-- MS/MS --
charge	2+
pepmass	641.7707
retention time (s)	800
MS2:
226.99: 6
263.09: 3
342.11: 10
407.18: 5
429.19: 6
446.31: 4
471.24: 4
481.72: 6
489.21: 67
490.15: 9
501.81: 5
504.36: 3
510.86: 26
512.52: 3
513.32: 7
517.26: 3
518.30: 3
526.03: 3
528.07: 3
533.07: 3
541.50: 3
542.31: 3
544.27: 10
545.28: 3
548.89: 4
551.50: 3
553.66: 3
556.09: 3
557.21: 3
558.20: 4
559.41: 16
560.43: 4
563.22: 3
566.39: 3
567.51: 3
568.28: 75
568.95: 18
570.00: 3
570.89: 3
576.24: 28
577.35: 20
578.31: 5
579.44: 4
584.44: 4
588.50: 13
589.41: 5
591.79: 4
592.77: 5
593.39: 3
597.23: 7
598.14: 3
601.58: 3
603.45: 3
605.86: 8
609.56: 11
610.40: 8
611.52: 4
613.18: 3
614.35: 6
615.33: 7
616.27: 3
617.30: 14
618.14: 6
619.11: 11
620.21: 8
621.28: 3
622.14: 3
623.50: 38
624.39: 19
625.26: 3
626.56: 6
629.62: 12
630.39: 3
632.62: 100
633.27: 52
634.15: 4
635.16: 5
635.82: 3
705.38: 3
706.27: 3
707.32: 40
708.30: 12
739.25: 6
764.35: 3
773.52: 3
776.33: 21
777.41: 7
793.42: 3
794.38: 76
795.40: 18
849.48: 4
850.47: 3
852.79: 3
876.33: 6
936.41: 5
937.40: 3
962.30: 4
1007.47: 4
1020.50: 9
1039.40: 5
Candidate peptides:
1. YSRHYSPEDE - 99%
Calculated monoisotopic mass: 1281.5262 Da | Measured neutral mass: 1281.527 Da | Specificity: one end was not made by the enzyme | Residues the ladder does not order: Y1-R3, P7-E8
Assignments: 263.09 [y2+] | 489.21 [y4+] | 576.24 [y5+] | 739.25 [y6+] | 876.33 [y7+] | 407.18 [b3+] | 544.27 [b4+] | 707.32 [b5+] | 794.38 [b6+] | 1020.50 [b8+] | 510.86 [b8++] | 568.28 [b9++] | 471.24 [y4-H2O+] | 558.20 [y5-H2O+] | 776.33 [b6-H2O+] | 632.62 [precursor-H2O++] | 490.15 [y4+ isotope] | 545.28 [b4+ isotope] | 708.30 [b5+ isotope] | 795.40 [b6+ isotope]

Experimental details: Sample details: run type: standard; material: synthetic tryptic peptide pool. Instrument: Orbitrap Fusion ETD (fragmentation by CID). MS2 resolution: low (0.5 m/z tolerance). The peptides are synthetic standards.